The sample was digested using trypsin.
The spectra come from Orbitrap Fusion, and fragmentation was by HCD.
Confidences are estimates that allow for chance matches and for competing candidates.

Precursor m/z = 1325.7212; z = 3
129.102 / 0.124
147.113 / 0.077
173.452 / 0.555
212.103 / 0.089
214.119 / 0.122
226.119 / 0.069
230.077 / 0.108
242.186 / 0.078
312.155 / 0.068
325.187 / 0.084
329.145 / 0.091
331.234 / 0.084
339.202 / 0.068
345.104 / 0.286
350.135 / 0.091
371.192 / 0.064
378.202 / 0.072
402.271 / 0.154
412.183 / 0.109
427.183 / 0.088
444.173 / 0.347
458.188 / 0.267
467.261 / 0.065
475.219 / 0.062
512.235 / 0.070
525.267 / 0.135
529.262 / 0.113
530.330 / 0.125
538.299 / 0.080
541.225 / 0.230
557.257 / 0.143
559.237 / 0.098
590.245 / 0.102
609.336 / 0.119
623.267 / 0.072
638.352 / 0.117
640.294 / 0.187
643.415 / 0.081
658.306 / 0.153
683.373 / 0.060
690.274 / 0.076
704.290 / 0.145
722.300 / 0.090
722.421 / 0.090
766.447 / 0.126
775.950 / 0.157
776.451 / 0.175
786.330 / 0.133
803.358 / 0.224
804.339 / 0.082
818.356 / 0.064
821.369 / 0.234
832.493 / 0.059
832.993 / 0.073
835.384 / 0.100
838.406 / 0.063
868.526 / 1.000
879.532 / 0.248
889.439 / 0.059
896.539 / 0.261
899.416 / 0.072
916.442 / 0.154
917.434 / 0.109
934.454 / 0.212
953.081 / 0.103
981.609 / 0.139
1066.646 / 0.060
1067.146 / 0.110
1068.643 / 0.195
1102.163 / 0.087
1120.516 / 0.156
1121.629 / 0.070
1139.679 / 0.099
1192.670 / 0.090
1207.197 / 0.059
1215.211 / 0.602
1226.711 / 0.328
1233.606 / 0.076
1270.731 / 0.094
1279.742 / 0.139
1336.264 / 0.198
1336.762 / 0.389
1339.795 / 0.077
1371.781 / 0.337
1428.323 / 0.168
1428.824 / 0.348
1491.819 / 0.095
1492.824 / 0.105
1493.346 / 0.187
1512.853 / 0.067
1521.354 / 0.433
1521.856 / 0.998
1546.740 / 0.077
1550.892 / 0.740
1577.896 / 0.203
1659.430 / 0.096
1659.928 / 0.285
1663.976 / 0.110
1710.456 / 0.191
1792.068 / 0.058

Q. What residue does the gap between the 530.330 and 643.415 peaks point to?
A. Observed 113.085, residue mass 113.084, matched to leucine or isoleucine (L/I).

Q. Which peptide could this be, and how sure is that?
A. VNDDLTYLGELANQPEANIIKLPNISASLPQLQAAIK
Confidence in the match: secure, 99%

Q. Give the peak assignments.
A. 147.113 is y1, 331.234 is y3, 402.271 is y4, 530.330 is y5, 643.415 is y6, 868.526 is y8, 981.609 is y9, 1068.643 is y10, 1139.679 is y11, 1226.711 is y12, 1339.795 is y13, 1550.892 is y15, 775.950 is y15++, 1663.976 is y16, 832.493 is y16++, 1792.068 is y17, 896.539 is y17++, 953.081 is y18++, 1066.646 is y20++, 1102.163 is y21++, 1215.211 is y23++, 1336.264 is y25++, 1371.781 is y26++, 1428.323 is y27++, 1521.354 is y29++, 1577.896 is y30++, 1659.430 is y31++, 214.119 is b2, 329.145 is b3, 444.173 is b4, 557.257 is b5, 658.306 is b6, 821.369 is b7, 934.454 is b8, 1120.516 is b10, 1233.606 is b11, 1546.740 is b14, 129.102 is y1-H2O, 242.186 is y2-H2O, 1270.731 is y24-NH3++, 1512.853 is y29-NH3++, 640.294 is b6-H2O, 803.358 is b7-H2O, 804.339 is b7-NH3, 916.442 is b8-H2O, 917.434 is b8-NH3, 529.262 is a5, 212.103 is internal-PN, 226.119 is internal-QP, 230.077 is internal-ND, 325.187 is internal-LPN, 339.202 is internal-LPQ, 345.104 is internal-NDD, 371.192 is internal-GELA, 378.202 is internal-LTY, 412.183 is internal-PEAN, 458.188 is internal-NDDL, 467.261 is internal-PQLQ, 525.267 is internal-PEANI, 538.299 is internal-PQLQA, 609.336 is internal-PQLQAA, 638.352 is internal-PEANII, 776.451 is y15++ M+1, 832.993 is y16++ M+1, 1067.146 is y20++ M+1, 1336.762 is y25++ M+1, 1428.824 is y27++ M+1, 1521.856 is y29++ M+1, 1659.928 is y31++ M+1

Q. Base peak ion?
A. The ion y8 accounts for m/z 868.526: the last 8 residues (PQLQAAIK), charge 1+.

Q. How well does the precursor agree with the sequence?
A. Calculated m/z: 1325.7194; error: +1.3 ppm.